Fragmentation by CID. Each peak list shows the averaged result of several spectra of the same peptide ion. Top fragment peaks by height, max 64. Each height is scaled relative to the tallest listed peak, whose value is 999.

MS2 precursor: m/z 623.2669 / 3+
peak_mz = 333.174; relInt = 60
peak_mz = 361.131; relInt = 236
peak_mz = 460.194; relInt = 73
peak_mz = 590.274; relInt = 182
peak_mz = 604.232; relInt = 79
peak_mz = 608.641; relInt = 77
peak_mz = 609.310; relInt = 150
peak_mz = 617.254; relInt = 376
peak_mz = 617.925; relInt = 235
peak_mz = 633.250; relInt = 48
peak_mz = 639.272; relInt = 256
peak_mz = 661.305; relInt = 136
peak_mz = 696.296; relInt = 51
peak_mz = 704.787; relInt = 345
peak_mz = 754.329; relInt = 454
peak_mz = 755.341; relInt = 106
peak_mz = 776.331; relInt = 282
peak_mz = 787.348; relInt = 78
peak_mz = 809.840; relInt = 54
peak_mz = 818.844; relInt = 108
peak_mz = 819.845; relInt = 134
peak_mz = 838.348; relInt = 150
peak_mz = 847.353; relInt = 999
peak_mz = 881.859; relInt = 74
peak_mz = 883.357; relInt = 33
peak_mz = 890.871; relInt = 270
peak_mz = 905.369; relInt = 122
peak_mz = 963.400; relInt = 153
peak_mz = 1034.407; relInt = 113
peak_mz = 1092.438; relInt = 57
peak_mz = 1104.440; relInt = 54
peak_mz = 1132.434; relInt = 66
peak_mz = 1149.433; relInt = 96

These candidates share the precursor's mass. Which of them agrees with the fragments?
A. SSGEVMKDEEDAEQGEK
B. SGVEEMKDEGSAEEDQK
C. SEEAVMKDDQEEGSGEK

A
Matched b and y ions per candidate: 18 for A, 3 for B and 3 for C.

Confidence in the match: 0.99
Peak annotations: 333.174 [y3+] | 590.274 [y5+] | 661.305 [y6+] | 776.331 [y7+] | 905.369 [y8+] | 1034.407 [y9+] | 1149.433 [y10+] | 639.272 [y11++] | 704.787 [y12++] | 754.329 [y13++] | 818.844 [y14++] | 847.353 [y15++] | 890.871 [y16++] | 361.131 [b4+] | 460.194 [b5+] | 963.400 [b9+] | 1092.438 [b10+] | 604.232 [b11++] | 1132.434 [y10-NH3+] | 809.840 [y14-H2O++] | 838.348 [y15-H2O++] | 881.859 [y16-H2O++] | 617.254 [precursor-H2O+++]